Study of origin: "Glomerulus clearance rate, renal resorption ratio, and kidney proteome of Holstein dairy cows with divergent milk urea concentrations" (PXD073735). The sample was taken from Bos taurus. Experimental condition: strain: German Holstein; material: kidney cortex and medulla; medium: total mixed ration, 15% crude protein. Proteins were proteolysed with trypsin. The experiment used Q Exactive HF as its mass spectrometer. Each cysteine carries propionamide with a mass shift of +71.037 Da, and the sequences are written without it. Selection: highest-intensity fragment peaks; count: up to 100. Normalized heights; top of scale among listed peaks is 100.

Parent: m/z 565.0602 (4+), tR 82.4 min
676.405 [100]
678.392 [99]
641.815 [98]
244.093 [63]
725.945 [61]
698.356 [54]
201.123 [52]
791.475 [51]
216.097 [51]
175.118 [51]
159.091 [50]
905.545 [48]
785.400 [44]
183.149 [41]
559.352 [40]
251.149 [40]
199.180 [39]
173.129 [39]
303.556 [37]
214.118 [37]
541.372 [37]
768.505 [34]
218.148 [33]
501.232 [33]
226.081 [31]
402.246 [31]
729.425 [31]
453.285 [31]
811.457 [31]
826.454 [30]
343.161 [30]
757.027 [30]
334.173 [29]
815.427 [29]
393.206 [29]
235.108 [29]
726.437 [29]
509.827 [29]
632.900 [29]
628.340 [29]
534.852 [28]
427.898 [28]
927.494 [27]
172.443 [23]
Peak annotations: 175.118: y1, 402.246: y3, 641.815: b11++, 678.392: y5, 698.356: b12++, 791.475: y6, 927.494: b8
Matches: {"REDKSPITPEELALIYNLR": "fairly high, 90%"}
Mods: none
Formula: C100H165N27O32
Intensity explained: 23%
Protein: Small ribosomal subunit protein mS29 (DAP3, P82922)
Protein's organism: Bos taurus